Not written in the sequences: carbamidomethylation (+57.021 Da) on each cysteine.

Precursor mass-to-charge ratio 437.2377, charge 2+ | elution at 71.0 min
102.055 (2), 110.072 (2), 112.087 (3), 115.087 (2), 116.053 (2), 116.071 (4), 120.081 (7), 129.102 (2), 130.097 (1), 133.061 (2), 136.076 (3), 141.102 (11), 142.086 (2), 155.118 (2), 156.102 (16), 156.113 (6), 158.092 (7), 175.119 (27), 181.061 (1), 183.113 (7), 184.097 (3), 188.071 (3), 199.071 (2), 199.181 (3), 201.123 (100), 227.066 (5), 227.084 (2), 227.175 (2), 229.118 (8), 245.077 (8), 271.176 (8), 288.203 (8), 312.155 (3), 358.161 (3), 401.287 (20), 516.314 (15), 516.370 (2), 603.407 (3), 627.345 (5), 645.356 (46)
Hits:
  DIEDILR (very strong, 99%)
Modifications: none | Elemental formula: C37H64N10O14 | Theoretical neutral mass: 872.4603 Da | Bonds covered: 5 of 6 | Source protein: RuvB-like helicase (Bma-ruvb-2, A0A1I9G102) | Protein positions: 395-401 | Measured neutral mass: 872.461 Da
Peak labels: 175.12 -> y1 +R, 288.20 -> y2 +L, 401.29 -> y3 +I, 516.31 -> y4 +D, 645.36 -> y5 +E, 229.12 -> b2 +DI, 358.16 -> b3 +E, 158.09 -> y1-NH3, 271.18 -> y2-NH3, 627.35 -> y5-H2O, 201.12 -> a2, 199.18 -> internal IL-CO, 227.07 -> internal ED-H2O, 227.18 -> internal IL, 245.08 -> internal ED, 102.06 -> imm. E, 112.09 -> imm. R-NH3

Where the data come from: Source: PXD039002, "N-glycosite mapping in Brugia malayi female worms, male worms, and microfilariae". Material from Brugia malayi was analysed. Recorded for this sample: material: microfilariae; time: microfilariae; treatment: PNGase F deglycosylation in 18O water; extract: total tryptic peptides (no enrichment). The peptides come from proteins digested with trypsin. The spectra come from Q Exactive, and fragmentation was by HCD.